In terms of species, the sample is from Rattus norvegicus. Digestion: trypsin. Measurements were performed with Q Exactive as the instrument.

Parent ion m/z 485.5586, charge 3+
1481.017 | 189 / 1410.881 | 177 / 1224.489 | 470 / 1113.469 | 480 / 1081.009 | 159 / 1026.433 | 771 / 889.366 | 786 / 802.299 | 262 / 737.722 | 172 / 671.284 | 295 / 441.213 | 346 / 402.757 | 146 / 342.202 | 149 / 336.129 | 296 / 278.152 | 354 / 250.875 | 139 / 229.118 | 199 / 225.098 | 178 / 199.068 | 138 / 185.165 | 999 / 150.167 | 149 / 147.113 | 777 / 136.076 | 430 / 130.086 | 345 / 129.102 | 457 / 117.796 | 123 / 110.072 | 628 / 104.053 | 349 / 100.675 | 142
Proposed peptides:
- LVESHGFEDYMK 99%
Modified residues: none | Elemental formula: C65H95N15O21S | Explained intensity: 79% | Protein match: Fatty acid-binding protein 5 (Fabp5, P55053)
What each peak is: imm(M) = 104.05 | imm(H) = 110.07 | y1-H2O = 129.10 | y1-NH3 = 130.09 | imm(Y) = 136.08 | y1 = 147.11 | a2 = 185.17 | int SH = 225.10 | int VE = 229.12 | y2 = 278.15 | b3 = 342.20 | y3 = 441.21 | y11 2+ = 671.28 | y7 = 889.37 | y8 = 1026.43 | y9 = 1113.47 | y10-H2O = 1224.49